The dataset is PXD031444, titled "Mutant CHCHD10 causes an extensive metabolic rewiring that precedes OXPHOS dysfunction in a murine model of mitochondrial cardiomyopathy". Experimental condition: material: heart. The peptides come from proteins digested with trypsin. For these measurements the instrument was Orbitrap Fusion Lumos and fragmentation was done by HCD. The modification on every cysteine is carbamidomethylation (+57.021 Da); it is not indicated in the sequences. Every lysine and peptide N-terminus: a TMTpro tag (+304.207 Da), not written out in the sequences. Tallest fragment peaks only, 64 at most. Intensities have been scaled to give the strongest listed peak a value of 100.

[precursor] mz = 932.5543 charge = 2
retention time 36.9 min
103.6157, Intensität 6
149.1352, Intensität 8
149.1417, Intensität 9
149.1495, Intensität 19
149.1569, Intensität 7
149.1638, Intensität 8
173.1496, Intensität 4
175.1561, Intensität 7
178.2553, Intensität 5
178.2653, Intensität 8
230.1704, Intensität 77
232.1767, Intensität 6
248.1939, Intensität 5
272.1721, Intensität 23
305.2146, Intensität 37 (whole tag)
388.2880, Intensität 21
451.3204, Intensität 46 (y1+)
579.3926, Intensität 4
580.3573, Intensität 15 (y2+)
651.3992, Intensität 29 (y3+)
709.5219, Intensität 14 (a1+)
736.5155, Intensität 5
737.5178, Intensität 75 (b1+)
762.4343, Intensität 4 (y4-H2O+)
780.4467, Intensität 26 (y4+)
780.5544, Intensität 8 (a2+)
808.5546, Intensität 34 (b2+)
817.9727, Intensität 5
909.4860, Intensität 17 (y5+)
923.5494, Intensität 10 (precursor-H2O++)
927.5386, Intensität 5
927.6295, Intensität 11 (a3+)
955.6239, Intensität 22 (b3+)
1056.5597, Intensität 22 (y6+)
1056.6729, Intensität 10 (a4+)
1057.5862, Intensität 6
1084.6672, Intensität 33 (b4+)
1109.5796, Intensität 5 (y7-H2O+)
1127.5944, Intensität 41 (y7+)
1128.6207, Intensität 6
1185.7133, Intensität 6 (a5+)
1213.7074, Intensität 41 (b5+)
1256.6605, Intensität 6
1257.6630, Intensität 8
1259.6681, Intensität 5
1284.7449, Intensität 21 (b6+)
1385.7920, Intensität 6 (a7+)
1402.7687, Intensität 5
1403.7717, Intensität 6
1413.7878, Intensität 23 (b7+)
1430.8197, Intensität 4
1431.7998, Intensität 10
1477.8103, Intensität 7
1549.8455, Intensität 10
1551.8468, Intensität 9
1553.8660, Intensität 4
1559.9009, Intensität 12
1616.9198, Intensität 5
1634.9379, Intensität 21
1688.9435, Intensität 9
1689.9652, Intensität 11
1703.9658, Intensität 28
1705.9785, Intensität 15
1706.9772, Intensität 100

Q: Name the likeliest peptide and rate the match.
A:
* KAFEEAEK - firm, 99%

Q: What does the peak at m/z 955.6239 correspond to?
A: The peak at m/z 955.6239 is assigned to b3+, which represents the first 3 residues (KAF), charge 1+.

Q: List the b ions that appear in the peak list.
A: b1, b2, b3, b4, b5, b6 and b7.

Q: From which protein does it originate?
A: Transitional endoplasmic reticulum ATPase (Vcp, Q01853), residues 288 to 295.

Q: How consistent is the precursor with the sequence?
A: Calculated m/z: 932.5535; error: +0.9 ppm.